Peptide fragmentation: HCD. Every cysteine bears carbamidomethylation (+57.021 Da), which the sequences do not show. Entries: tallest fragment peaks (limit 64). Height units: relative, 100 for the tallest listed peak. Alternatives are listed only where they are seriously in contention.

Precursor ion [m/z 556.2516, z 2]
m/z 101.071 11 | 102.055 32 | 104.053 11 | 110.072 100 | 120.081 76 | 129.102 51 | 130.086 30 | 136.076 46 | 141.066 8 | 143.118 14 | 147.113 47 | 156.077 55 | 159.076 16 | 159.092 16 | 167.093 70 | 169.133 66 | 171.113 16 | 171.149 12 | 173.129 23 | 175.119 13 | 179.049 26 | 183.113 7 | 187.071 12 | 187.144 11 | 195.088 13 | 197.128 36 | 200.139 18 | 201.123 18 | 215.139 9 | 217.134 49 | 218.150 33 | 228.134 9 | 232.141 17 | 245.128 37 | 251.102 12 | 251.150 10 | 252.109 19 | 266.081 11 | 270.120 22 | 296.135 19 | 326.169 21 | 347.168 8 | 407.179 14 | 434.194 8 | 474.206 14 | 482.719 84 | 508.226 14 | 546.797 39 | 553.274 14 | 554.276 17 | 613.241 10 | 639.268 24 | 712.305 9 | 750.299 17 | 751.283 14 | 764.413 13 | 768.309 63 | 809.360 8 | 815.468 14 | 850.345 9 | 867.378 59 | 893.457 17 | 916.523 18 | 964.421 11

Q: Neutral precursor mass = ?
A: 1110.489 Da, i.e. (m/z − 1.00728) × 2.

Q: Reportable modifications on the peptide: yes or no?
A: No modification to report.

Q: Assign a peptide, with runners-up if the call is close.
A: FPVEMTHNH 99%

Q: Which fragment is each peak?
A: 110.072 (immonium H), 482.719 (y8++), 120.081 (immonium F), 169.133 (internal-PV-CO), 768.309 (y6), 867.378 (y7), 156.077 (y1), 217.134 (a2), 245.128 (b2), 197.128 (internal-PV), 102.055 (immonium E), 639.268 (y5), 270.120 (y2), 326.169 (internal-PVE), 252.109 (y2-H2O), 750.299 (y6-H2O), 407.179 (y3), 508.226 (y4), 474.206 (y8-NH3++), 751.283 (y6-NH3), 104.053 (immonium M), 850.345 (y7-NH3), 434.194 (y7++)

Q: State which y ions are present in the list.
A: y1, y2, y3, y4, y5, y6, y7 and y8.

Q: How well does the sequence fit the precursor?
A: Theoretical m/z 556.2531; mass error -2.7 ppm.

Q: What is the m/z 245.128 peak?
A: m/z 245.128, ion b2, the first 2 residues (FP), charge 1+.